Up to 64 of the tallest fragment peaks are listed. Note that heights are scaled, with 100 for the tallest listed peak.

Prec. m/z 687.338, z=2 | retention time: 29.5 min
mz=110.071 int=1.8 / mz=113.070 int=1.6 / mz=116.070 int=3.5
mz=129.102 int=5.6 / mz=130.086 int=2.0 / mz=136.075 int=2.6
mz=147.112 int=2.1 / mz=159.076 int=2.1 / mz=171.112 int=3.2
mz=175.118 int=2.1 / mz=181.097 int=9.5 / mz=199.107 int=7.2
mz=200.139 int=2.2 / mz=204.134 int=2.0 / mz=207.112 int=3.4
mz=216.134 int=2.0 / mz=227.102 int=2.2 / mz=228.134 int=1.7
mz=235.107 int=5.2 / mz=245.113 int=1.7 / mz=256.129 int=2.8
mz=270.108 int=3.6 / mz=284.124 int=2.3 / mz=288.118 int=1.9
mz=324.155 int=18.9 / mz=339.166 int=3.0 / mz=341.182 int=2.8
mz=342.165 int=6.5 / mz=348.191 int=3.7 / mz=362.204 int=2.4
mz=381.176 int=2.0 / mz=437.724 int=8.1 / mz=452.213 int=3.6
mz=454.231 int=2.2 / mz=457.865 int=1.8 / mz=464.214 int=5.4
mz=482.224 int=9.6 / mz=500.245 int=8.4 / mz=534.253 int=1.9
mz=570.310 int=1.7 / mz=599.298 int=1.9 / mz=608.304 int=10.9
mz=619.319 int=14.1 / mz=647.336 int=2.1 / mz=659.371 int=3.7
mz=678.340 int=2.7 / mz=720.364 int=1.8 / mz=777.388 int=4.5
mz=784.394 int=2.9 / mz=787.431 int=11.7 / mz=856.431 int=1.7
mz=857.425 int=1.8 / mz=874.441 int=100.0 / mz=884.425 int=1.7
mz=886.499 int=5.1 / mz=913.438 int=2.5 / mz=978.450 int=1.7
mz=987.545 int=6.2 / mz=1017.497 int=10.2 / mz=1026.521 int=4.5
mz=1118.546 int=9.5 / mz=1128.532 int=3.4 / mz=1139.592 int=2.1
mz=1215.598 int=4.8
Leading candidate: GTPTE(+14.02)PGTPSPYR
Assignment confidence: probable, 90%
Bond coverage: 8 of 12
Precursor neutral mass: 1372.661 Da
Peak annotations: 136.075 Imm-Y, 159.076 b2, 171.112 internal TP-CO, 175.118 y1, 181.097 internal TP-H2O, 199.107 internal TP, 227.102 internal TE(+14.02)-H2O, 228.134 a3, 245.113 internal TE(+14.02), 256.129 b3, 324.155 internal PTE(+14.02)-H2O, 339.166 b4-H2O, 342.165 internal PTE(+14.02), 437.724 y8++, 482.224 b5-H2O, 599.298 y11-H2O++, 608.304 y11++, 619.319 y5, 720.364 y6, 777.388 y7, 856.431 y8-H2O, 874.441 y8, 1017.497 y9, 1118.546 y10, 1215.598 y11

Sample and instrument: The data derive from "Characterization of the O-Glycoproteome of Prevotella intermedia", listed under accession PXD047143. Sample from Prevotella intermedia ATCC 25611 = DSM 20706. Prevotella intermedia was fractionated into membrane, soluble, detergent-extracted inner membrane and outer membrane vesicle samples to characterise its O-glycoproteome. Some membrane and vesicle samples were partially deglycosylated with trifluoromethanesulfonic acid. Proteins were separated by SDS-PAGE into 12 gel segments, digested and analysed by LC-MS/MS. The sample: strain: ATCC 25611. The enzyme used for digestion was trypsin. The mass spectrometer was Orbitrap Fusion Lumos.